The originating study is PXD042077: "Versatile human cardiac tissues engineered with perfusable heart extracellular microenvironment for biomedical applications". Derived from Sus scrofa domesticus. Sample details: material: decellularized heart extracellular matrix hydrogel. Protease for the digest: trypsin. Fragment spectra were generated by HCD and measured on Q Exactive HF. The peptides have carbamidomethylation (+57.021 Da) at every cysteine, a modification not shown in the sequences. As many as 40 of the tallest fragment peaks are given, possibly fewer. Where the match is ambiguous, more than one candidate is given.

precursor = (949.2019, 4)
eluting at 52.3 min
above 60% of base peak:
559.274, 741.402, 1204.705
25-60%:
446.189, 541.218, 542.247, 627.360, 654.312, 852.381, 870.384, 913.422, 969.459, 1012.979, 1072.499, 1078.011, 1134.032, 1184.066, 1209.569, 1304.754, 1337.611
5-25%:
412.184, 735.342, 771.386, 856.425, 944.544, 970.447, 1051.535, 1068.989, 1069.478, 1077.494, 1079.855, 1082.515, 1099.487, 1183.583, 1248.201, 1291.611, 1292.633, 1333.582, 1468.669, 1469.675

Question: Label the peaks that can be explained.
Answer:
* 412.184 = PGGAE internal
* 446.189 = b4
* 542.247 = b5-NH3
* 559.274 = b5
* 627.360 = y5
* 741.402 = y6
* 856.425 = y7
* 969.459 = y16++
* 970.447 = b10
* 1012.979 = y17++
* 1068.989 = y18-NH3++
* 1072.499 = y9
* 1077.494 = y18++
* 1099.487 = b11
* 1134.032 = y19++
* 1183.583 = y20++
* 1209.569 = y10
* 1291.611 = y22++
* 1337.611 = y11
* 1468.669 = y12
* 1469.675 = b27++

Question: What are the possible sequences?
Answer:
- TTENIPGGAEEISEVLESLENLMQHSEDNPNQIR (confident, 99%)